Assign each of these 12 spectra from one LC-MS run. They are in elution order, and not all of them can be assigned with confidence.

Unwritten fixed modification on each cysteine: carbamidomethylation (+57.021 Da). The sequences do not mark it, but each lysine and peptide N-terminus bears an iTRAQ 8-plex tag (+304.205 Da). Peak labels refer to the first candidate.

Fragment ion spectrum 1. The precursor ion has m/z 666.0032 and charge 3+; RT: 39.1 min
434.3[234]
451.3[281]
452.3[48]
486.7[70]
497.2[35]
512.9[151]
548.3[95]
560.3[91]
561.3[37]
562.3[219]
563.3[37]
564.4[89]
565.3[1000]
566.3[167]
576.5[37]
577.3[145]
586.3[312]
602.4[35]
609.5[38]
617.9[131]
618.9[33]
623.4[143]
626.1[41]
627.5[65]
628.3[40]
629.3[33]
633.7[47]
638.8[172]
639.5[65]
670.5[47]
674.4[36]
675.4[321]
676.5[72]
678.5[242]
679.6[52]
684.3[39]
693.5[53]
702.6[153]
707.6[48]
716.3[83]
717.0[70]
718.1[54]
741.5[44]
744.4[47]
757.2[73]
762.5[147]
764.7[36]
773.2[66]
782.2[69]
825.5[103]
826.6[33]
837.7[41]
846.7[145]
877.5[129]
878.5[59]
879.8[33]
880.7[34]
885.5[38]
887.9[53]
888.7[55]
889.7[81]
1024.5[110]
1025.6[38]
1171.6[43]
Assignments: 434.3: b1, 451.3: y1, 452.3: y1 isotope, 548.3: y2-NH3, 560.3: y6^2+, 562.3: b2, 563.3: b2 isotope, 565.3: y2, 566.3: y2 isotope, 577.3: b7-H2O^2+, 586.3: b7^2+, 617.9: y7^2+, 675.4: b3, 676.5: b3 isotope, 678.5: y3, 679.6: y3 isotope, 716.3: b9^2+, 744.4: b4-H2O, 762.5: b4, 825.5: y4, 826.6: y4 isotope, 877.5: b5, 878.5: b5 isotope, 1171.6: b7
Peptide call: EQLSDMM[Dioxidation]M[Oxidation]INK
Estimated probability: 0.45
Other candidates: EQLSDM[Dioxidation]MM[Oxidation]INK (prob. 0.45)
Localization is not certain.
Protein: IQ motif containing GTPase activating protein 1 (Iqgap1, A0A8I6AJK7); Precursor neutral mass: 1994.988 Da

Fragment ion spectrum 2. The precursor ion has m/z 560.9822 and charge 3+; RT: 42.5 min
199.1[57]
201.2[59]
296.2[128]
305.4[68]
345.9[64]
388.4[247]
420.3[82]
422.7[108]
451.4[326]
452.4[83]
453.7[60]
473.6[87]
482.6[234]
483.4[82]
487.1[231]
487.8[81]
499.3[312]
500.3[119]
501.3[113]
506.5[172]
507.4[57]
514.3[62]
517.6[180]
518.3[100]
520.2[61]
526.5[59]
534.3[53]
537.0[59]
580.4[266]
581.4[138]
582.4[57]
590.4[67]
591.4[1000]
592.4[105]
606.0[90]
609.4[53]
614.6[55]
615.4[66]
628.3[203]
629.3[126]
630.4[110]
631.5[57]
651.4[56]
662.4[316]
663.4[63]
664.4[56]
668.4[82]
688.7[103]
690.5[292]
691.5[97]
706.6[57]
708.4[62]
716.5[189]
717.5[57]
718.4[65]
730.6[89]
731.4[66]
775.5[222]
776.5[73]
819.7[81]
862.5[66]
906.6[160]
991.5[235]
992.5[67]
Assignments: -
Peptide call: no peptide assigned
Precursor neutral mass: 1679.925 Da

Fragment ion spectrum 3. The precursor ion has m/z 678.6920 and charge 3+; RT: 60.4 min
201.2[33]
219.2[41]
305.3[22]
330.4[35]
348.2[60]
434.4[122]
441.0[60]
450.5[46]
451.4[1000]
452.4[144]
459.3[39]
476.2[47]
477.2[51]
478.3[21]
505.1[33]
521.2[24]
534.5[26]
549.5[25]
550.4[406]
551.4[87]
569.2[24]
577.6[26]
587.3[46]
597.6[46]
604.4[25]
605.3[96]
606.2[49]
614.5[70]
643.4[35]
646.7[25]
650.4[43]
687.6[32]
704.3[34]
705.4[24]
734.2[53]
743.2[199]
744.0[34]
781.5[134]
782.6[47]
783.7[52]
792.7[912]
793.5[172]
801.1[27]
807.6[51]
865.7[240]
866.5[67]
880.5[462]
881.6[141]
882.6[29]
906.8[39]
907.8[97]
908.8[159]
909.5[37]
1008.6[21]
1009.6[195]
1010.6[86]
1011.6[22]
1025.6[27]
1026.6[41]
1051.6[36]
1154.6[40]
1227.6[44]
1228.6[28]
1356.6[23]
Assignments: 434.4: b1, 451.4: y1, 452.4: y1 isotope, 521.2: b2, 550.4: y2, 551.4: y2 isotope, 605.3: b7-H2O^2+, 614.5: b7^2+, 650.4: b3-H2O, 743.2: b9^2+, 781.5: b4, 782.6: b4 isotope, 792.7: b10^2+, 801.1: y10^2+, 807.6: y4, 880.5: b5, 881.6: b5 isotope, 1008.6: y5-NH3, 1009.6: b6, 1010.6: b6 isotope, 1025.6: y5, 1154.6: y6, 1227.6: b7, 1228.6: b7 isotope, 1356.6: b8
Peptide call: ESM[Oxidation]LVEW[Dioxidation]EQVK
Estimated probability: 0.90
Mass error: -2.9 ppm; Protein: Nuclear pore complex protein Nup93 (Nup93, Q66HC5); Precursor neutral mass: 2033.054 Da

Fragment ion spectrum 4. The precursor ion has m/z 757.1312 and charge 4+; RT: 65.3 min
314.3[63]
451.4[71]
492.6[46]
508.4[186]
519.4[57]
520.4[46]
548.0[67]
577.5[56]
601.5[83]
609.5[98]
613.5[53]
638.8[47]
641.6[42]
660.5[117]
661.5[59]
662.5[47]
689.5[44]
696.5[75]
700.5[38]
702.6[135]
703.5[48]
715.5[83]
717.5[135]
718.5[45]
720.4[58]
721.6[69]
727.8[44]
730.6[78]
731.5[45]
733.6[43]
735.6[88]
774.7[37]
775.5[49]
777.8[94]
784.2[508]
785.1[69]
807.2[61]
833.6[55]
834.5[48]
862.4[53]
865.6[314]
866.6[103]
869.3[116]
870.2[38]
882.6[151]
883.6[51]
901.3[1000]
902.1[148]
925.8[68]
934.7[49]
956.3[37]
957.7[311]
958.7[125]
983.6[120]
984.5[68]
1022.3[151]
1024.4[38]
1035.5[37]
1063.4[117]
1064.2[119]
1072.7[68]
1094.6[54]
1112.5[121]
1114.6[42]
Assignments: 451.4: y1, 508.4: y2, 601.5: b4-H2O, 609.5: y3, 660.5: y4-H2O, 717.5: y5-H2O, 720.4: b5, 730.6: y11^2+, 735.6: y5, 784.2: b12^2+, 865.6: b13^2+, 882.6: y6, 883.6: y6 isotope, 901.3: b14^2+, 957.7: b15^2+, 983.6: y7, 984.5: y7 isotope, 1022.3: b16^2+, 1072.7: b17^2+, 1094.6: y8-H2O, 1112.5: y8
Peptide call: GGEATRM[Oxidation]EEGEVYAIETFGS[Dehydrated]TGK
Estimated probability: 0.60
Other candidates: GGEATRM[Oxidation]EEGEVYAIETFGST[Dehydrated]GK (prob. 0.20); GGEATRM[Oxidation]EEGEVYAIET[Dehydrated]FGSTGK (prob. 0.05); another sequence or form (prob. 0.15)
Localization is not certain.
Precursor neutral mass: 3024.496 Da

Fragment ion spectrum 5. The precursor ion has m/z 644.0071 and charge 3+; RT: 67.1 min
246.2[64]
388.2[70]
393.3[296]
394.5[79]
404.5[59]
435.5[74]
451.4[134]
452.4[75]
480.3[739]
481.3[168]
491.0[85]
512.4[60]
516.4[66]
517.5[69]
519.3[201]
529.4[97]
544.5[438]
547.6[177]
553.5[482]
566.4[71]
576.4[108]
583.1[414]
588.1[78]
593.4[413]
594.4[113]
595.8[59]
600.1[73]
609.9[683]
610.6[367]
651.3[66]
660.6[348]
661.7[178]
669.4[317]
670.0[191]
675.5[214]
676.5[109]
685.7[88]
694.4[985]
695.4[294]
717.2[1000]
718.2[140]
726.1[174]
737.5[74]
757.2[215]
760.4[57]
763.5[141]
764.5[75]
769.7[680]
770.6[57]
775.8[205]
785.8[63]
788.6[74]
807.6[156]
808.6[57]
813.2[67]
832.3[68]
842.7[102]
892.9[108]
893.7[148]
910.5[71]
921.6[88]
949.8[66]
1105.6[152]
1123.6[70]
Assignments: 393.3: y2, 394.5: y2 isotope, 480.3: y3, 481.3: y3 isotope, 553.5: b8-H2O^2+, 576.4: y4-NH3, 593.4: y4, 594.4: y4 isotope, 609.9: b9-H2O^2+, 660.6: b10-H2O^2+, 669.4: b10^2+, 694.4: y5, 695.4: y5 isotope, 717.2: b11-H2O^2+, 726.1: b11^2+, 769.7: b12^2+, 807.6: y6, 808.6: y6 isotope, 921.6: b6, 1105.6: b8-H2O, 1123.6: b8
Peptide call: VTDATETTITISW[Dioxidation]R
Estimated probability: 0.85
Other candidates: another sequence or form (prob. 0.15)
Mass error: -0.2 ppm; Protein: Fibronectin (Fn1, P04937); Precursor neutral mass: 1928.999 Da

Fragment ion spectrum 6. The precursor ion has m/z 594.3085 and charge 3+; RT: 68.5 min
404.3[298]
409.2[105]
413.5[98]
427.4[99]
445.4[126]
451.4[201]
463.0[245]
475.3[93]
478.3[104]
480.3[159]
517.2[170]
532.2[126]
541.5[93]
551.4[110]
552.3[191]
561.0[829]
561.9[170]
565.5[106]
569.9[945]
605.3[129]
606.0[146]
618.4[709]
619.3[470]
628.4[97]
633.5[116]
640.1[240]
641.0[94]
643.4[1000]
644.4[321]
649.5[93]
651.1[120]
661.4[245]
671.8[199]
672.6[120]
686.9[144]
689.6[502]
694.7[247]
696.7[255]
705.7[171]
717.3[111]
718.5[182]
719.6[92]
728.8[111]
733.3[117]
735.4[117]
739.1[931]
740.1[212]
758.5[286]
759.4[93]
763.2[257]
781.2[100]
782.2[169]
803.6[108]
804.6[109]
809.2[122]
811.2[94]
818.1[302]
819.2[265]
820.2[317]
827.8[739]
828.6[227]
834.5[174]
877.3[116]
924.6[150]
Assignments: -
Peptide call: none found
Precursor neutral mass: 1779.904 Da

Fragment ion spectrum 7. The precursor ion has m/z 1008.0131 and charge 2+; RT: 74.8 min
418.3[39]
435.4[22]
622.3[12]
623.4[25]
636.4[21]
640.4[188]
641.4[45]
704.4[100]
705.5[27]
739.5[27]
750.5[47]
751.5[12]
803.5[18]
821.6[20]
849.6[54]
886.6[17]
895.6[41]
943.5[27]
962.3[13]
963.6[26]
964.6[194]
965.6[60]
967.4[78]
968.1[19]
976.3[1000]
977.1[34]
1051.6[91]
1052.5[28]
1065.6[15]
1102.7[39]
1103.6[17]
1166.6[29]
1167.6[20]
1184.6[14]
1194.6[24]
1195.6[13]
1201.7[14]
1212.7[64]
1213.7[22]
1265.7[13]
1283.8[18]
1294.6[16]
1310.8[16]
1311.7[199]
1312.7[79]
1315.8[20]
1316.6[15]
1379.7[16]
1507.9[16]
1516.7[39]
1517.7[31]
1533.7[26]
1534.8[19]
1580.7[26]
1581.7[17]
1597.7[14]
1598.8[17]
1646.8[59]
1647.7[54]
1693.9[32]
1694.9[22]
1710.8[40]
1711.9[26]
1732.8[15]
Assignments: 418.3: b1, 636.4: b2, 704.4: y6, 705.5: y6 isotope, 750.5: b3, 751.5: b3 isotope, 849.6: b4, 964.6: b5, 965.6: b5 isotope, 1051.6: y9, 1052.5: y9 isotope, 1065.6: b6, 1166.6: y10, 1167.6: y10 isotope, 1194.6: b7-H2O, 1212.7: b7, 1213.7: b7 isotope, 1311.7: b8, 1312.7: b8 isotope, 1507.9: b10, 1580.7: y13-NH3, 1581.7: y13-NH3 isotope, 1693.9: b12, 1694.9: b12 isotope
Peptide call: LW[Dioxidation]NVDTFVPVGEM[Oxidation]R
Estimated probability: 0.90
Mass error: -1.0 ppm; Protein: Kinesin-like protein KIF21A (Kif21a, D3ZCG2); Precursor neutral mass: 2014.012 Da

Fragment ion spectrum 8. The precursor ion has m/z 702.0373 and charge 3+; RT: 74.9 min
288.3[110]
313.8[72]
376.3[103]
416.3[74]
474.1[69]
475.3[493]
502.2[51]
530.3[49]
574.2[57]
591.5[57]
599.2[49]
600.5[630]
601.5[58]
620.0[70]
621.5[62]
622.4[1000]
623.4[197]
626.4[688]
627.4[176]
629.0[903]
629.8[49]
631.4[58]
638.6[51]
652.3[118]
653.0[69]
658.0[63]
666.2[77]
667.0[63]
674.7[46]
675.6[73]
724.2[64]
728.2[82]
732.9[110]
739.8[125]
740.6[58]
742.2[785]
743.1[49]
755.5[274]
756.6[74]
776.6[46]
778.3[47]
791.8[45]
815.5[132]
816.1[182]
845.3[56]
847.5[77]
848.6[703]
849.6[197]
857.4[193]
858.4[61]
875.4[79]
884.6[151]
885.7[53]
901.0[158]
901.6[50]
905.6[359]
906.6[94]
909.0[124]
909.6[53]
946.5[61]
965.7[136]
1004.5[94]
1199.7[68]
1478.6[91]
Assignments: 288.3: y2, 313.8: y5^2+, 376.3: b1, 416.3: y3, 475.3: b2, 591.5: y9-H2O^2+, 600.5: y9^2+, 620.0: y10-H2O^2+, 622.4: b3, 623.4: b3 isotope, 626.4: y5, 627.4: y5 isotope, 629.0: y10^2+, 675.6: b9^2+, 732.9: y12-H2O^2+, 739.8: b10^2+, 742.2: y12^2+, 755.5: y6, 756.6: y6 isotope, 815.5: y13^2+, 848.6: b5, 849.6: b5 isotope, 884.6: y7, 885.7: y7 isotope, 905.6: b6, 906.6: b6 isotope, 909.0: b13^2+, 965.7: b14^2+, 1199.7: y9, 1478.6: b10
Peptide call: AVFPEGPW[Dioxidation]EEPLQLR
Estimated probability: 0.90
Mass error: -2.0 ppm; Precursor neutral mass: 2103.090 Da

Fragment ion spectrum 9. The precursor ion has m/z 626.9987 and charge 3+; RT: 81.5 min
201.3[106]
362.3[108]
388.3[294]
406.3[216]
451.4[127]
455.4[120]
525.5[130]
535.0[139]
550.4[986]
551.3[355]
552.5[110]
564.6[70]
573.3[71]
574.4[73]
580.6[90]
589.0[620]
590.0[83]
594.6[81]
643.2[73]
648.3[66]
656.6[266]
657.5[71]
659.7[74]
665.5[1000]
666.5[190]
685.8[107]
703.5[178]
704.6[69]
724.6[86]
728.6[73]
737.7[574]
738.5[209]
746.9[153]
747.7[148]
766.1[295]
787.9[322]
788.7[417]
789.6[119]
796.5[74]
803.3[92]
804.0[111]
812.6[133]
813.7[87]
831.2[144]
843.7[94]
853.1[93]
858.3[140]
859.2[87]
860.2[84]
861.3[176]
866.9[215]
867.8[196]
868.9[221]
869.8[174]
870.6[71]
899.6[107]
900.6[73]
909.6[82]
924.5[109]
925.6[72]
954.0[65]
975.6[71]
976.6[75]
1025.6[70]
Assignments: -
Peptide call: not identified
Precursor neutral mass: 1877.974 Da

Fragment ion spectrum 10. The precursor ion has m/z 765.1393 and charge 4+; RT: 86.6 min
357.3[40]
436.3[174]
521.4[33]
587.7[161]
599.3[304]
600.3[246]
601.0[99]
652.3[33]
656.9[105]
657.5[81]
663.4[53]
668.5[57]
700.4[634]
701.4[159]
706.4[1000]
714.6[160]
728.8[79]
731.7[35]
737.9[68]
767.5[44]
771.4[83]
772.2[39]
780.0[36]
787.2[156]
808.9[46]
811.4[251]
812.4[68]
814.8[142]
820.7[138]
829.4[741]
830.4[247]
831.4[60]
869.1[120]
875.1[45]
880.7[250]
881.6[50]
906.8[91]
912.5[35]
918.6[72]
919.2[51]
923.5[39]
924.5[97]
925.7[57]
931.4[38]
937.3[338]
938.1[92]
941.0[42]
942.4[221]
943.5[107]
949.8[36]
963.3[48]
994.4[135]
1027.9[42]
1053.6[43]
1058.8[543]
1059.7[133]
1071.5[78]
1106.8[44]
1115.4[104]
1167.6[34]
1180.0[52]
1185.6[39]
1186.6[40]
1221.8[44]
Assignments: 436.3: y3, 521.4: b2, 599.3: y4, 656.9: b6^2+, 668.5: b3, 700.4: y5, 701.4: y5 isotope, 714.6: b7^2+, 767.5: b4, 771.4: b8^2+, 811.4: y6-H2O, 829.4: y6, 830.4: y6 isotope, 880.7: b9^2+, 924.5: y7-H2O, 925.7: y7-H2O isotope, 937.3: b10^2+, 942.4: y7, 943.5: y7 isotope, 994.4: b11^2+, 1053.6: y8-H2O, 1058.8: b12^2+, 1071.5: y8, 1115.4: b13^2+, 1185.6: y9
Peptide call: DTFVKLDNW[Dioxidation]LNELETYCTR
Estimated probability: 0.90
Mass error: -3.1 ppm; Protein: Ras-related protein Rab-18 (Rab18, Q5EB77); Precursor neutral mass: 3056.528 Da

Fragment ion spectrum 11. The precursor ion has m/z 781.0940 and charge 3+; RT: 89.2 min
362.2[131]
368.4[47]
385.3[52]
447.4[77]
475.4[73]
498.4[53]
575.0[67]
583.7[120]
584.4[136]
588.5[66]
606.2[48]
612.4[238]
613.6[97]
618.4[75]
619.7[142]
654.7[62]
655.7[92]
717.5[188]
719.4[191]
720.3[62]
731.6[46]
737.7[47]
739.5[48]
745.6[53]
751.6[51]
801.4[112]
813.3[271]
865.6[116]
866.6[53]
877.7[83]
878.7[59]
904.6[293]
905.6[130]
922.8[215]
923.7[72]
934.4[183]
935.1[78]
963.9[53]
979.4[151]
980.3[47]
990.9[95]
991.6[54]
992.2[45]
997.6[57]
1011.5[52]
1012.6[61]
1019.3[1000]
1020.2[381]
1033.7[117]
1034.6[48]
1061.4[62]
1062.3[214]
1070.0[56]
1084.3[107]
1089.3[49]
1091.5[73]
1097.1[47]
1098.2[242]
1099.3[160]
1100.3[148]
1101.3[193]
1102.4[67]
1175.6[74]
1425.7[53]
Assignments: 362.2: b1, 368.4: y3-NH3, 385.3: y3, 447.4: a2, 475.4: b2, 498.4: y4, 612.4: y5, 613.6: y5 isotope, 619.7: b9^2+, 719.4: b11^2+, 739.5: b4, 745.6: y13^2+, 801.4: b12^2+, 865.6: b13^2+, 877.7: y15^2+, 904.6: y7, 905.6: y7 isotope, 922.8: b14^2+, 934.4: y16^2+, 979.4: b15^2+, 990.9: y17^2+, 1033.7: y8, 1084.3: b17^2+, 1175.6: y10
Peptide call: GLIEIISNAAEYENIPIR, carrying a sodium ion in place of a proton (+21.982 Da) at an undetermined site
Estimated probability: 0.90
Protein: U5 small nuclear ribonucleoprotein 200 kDa helicase (Snrnp200, F1LNJ2); Precursor neutral mass: 2340.260 Da

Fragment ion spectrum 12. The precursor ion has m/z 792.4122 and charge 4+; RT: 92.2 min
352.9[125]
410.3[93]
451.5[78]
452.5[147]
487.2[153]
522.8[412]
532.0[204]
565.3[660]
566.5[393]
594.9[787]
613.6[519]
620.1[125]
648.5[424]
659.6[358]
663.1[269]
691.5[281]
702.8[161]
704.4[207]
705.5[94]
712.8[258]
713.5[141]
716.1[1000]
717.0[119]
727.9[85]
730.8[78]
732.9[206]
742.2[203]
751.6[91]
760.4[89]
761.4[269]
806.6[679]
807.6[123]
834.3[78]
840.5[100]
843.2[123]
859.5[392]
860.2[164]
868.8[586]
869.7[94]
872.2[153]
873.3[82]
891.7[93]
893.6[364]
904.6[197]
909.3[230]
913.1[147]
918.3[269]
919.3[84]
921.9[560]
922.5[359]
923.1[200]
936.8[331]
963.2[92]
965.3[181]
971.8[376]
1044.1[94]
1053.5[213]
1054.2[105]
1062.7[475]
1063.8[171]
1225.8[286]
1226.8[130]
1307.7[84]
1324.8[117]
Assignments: -
Peptide call: no peptide assigned
Precursor neutral mass: 3165.620 Da

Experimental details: The sample was prepared from Rattus rattus. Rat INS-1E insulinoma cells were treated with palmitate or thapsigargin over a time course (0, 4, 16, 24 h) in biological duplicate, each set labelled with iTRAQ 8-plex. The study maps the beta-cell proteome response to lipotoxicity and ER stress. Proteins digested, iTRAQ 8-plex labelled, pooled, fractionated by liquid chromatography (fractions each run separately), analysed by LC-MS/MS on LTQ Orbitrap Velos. Conditions of this sample: material: INS-1E insulinoma cells; strain: INS-1E. Enzyme used for proteolysis: trypsin. Run on LTQ Orbitrap Velos, fragmented with CID. Low-resolution MS/MS; allow 0.5 m/z on fragment masses.